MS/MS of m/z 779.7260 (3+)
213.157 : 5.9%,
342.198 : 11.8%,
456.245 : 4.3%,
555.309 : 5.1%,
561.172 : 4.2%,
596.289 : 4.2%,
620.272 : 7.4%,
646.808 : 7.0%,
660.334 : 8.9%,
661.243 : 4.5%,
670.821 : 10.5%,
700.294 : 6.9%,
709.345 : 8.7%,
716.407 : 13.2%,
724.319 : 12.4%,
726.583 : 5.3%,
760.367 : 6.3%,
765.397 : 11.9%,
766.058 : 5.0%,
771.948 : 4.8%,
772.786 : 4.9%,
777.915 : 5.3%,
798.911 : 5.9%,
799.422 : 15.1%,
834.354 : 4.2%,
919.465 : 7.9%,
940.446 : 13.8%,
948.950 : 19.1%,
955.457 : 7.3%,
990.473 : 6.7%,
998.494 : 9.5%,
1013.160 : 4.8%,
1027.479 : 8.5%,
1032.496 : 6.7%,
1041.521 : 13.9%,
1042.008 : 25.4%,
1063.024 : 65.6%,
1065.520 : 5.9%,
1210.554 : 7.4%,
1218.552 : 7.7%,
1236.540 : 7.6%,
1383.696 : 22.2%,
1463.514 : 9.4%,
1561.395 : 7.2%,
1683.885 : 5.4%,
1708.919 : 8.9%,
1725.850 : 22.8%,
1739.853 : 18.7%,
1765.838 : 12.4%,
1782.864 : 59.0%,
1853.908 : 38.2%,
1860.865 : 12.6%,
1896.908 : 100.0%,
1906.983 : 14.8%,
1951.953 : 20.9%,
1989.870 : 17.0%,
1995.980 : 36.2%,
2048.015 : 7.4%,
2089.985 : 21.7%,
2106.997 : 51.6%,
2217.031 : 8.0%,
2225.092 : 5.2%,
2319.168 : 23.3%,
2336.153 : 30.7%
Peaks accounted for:
b2 213.16
b3 342.20
b5 555.31
y6 716.41
y13++ 798.91
y16-NH3++ 940.45
y16++ 948.95
y17++ 998.49
y18++ 1063.02
b10-H2O 1065.52
b12 1383.70
y14 1725.85
y15-NH3 1765.84
y15 1782.86
b16-NH3 1860.87
y16 1896.91
y17 1995.98
y18-H2O 2107.00
Candidate sequences:
- LVEVNGENVEK(carb)ETHQQVVSR (0.35)
Neutral mass: 2336.156 Da

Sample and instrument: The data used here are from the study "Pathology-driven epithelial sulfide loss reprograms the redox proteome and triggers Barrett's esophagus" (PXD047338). Sample from Homo sapiens. Biopsies lysed in HEN buffer with NBF-Cl; persulfidated proteins enriched (dimedone-based switch) or total proteome after methanol/chloroform precipitation; trypsin digestion, HLB desalting; nanoLC C18 gradient, timsTOF Pro 2 PASEF DDA; PEAKS Online. Sample details: material: esophageal biopsy. Enzyme: trypsin. Analysis was carried out on timsTOF Pro 2.